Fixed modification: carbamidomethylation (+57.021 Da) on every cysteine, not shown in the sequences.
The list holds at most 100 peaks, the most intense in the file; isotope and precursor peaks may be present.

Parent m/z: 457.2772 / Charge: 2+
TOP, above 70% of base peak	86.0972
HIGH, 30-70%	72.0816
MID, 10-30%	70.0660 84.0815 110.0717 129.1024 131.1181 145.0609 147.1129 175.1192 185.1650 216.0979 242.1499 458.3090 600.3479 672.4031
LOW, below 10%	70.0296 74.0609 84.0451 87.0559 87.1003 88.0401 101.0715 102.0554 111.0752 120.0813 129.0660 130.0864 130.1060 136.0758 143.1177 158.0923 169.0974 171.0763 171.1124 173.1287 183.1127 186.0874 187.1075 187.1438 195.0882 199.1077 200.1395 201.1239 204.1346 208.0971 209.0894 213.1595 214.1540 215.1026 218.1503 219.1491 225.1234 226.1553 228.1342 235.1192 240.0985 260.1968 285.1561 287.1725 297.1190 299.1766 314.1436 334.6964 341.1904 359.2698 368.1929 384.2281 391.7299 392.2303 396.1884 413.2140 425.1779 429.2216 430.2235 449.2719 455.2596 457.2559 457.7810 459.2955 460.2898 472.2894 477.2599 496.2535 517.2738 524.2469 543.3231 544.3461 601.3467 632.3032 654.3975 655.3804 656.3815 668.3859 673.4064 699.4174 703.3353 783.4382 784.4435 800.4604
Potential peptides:
1. LQQGQVLK	0.99
Modified residues: none
Formula: C40H72N12O12
Mass error: +0.6 ppm
Intensity explained: 47%
Backbone bonds with an ion: 5 of 7
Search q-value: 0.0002
From protein: Response regulator (MXAN_4438, Q1D414)
Measured neutral mass: 912.540 Da
Fragment ions:
72.08  imm(V)
84.05  imm(Q-NH3)
84.08  imm(K-NH3)
86.10  imm(L/I)
87.10  imm(L/I) M+1
101.07  imm(Q)
129.10  y1-H2O
130.09  y1-NH3
130.11  y1-H2O M+1
147.11  y1
214.15  a2
225.12  b2-NH3
242.15  b2
260.20  y2
285.16  int. GQV
314.14  int. QQG
413.21  int. QGQV
544.35  y5
655.38  y6-NH3
656.38  y6-NH3 M+1
672.40  y6
673.41  y6 M+1
783.44  y7-NH3
784.44  y7-NH3 M+1
800.46  y7
Probable second peptide in the scan: SGAVGAPTVR/2 at m/z 457.76, with b2 145.06, y1 175.12, b3 216.10, y4 472.29, y5 543.32, y6 600.35, y7 699.42

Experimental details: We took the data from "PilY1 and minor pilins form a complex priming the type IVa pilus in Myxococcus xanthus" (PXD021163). The sample was obtained from Myxococcus xanthus DK 1622. The sample: strain: DK1622 derivative. The protease here was trypsin. The mass spectrometer used for acquisition was Q Exactive.